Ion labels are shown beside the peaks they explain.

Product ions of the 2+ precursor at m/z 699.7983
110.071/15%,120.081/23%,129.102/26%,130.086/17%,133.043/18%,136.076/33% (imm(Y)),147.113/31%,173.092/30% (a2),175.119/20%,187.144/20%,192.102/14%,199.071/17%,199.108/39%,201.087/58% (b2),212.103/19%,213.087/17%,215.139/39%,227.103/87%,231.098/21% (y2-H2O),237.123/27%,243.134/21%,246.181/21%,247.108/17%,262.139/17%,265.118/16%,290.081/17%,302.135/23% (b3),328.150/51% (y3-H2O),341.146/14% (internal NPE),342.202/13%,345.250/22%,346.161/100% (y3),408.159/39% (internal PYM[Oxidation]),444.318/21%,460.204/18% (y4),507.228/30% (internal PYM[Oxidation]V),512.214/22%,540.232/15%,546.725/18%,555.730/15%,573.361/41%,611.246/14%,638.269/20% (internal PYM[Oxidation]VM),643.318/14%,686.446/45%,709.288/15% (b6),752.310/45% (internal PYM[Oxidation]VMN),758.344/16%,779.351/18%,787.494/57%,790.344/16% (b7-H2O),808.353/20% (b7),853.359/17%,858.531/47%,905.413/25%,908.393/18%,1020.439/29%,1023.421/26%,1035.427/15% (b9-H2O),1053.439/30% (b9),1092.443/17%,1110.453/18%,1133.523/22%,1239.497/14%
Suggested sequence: AETPYM[Oxidation]VMNPET
P(correct): 0.75
Could also be: AETP[Oxidation]YMVMNPET [0.20]
Taxon: Homo sapiens
Neutral mass: 1397.582 Da

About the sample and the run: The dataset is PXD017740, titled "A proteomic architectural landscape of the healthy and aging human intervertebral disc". Species of origin: Homo sapiens. Sample details: material: intervertebral disc; extract: 4M guanidine hydrochloride extract, tryptic peptides; fraction: high pH reversed-phase fraction 2. The protease here was trypsin. The fragmentation method was HCD, and the measurements were made on Orbitrap Fusion Lumos.